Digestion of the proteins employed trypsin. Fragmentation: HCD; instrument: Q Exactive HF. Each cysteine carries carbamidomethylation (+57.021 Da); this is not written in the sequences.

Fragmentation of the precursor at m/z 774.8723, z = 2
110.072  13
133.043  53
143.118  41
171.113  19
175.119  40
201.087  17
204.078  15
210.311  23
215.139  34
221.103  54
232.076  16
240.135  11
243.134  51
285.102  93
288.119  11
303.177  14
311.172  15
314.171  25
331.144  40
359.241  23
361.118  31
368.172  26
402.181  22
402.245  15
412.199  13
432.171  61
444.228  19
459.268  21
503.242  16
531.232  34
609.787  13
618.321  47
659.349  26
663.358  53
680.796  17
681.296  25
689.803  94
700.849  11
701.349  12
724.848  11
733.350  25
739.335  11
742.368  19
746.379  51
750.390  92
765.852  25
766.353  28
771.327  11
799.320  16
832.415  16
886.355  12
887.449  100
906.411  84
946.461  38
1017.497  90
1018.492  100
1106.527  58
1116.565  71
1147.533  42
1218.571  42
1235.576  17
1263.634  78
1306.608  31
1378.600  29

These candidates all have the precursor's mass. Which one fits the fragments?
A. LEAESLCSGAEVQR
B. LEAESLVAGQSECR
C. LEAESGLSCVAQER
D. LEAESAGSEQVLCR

A; LEAESLCSGAEVQR.

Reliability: secure, 99%
Assigned peaks: y8 = 906.411; y10 = 1106.527; Imm-C(cam) = 133.043; b2 = 243.134; y7 = 746.379; y1 = 175.119; a2 = 215.139; y12 = 1306.608; prec-NH3++ = 766.353; y6 = 659.349; b3 = 314.171; y11 = 1235.576; y3 = 402.245; y2 = 303.177; AES internal = 288.119
Probably co-isolated: AVCAEMHSGFGNLR, 2+, precursor 774.85. Ions: b2 = 171.113; b3 = 331.144; b4 = 402.181; y4 = 459.268; y6 = 663.358; y7 = 750.390; b7 = 799.320; b8 = 886.355; y8 = 887.449; y9 = 1018.492; y10 = 1147.533; y11 = 1218.571; y12 = 1378.600